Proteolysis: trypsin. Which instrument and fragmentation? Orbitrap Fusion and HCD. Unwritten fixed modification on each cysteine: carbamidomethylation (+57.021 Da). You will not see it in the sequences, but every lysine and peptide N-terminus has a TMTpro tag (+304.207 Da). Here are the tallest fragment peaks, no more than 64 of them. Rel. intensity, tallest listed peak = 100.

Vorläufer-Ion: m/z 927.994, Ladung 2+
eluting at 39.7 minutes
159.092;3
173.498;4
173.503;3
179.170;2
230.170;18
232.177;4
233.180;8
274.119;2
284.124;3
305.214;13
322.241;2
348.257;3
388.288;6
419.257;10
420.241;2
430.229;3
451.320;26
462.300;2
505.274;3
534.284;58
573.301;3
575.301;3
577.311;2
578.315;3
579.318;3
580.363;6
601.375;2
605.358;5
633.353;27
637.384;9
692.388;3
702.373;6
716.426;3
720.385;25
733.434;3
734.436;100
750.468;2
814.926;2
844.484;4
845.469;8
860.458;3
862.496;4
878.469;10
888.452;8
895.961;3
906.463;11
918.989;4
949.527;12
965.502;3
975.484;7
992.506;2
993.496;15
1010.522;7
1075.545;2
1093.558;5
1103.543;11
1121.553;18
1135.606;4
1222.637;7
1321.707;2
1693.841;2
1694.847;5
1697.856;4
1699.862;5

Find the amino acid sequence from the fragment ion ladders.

For precursor m/z 927.994 and charge 2+: neutral mass 1853.973 Da.

y series from the C-terminal end, starting value H2O + H+ (19.018):
y1 451.320: +432.302 = K(+304.21)
y2 580.363: +129.043 = E
y3 637.384: +57.021 = G
y4 734.436: +97.052 = P
y5 862.496: +128.060 = Q
y6 949.527: +87.031 = S
y7 1135.606: +186.079 = W
y8 1222.637: +87.031 = S
y9 1321.707: +99.070 = V
Difference between MH+ and the last y ion: 533.27 = possibly D + N, after taking off the terminal +304.21 (order not shown)

b ladder (N-terminus first), start = proton (1.007):
b1 419.257: +418.250 = N with the terminal +304.21
b2 534.284: +115.027 = D
b3 633.353: +99.069 = V
b4 720.385: +87.032 = S
b5 906.463: +186.078 = W
b6 993.496: +87.033 = S
b7 1121.553: +128.057 = Q

For the matched peptide, NDVSWSQPGEK, the calculated mass is 1853.977 Da.

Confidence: 99%
Ion assignments: 451.320 = y1, 580.363 = y2, 637.384 = y3, 734.436 = y4, 862.496 = y5, 949.527 = y6, 1135.606 = y7, 1222.637 = y8, 1321.707 = y9, 419.257 = b1, 534.284 = b2, 633.353 = b3, 720.385 = b4, 906.463 = b5, 993.496 = b6, 1121.553 = b7, 716.426 = y4-H2O, 844.484 = y5-H2O, 845.469 = y5-NH3, 702.373 = b4-H2O, 888.452 = b5-H2O, 975.484 = b6-H2O, 1103.543 = b7-H2O, 605.358 = a3, 692.388 = a4, 878.469 = a5, 965.502 = a6, 1093.558 = a7, 918.989 = precursor-H2O++, 274.119 = SW internal, 284.124 = PGE internal, 159.092 = immonium W, 305.214 = cleaved tag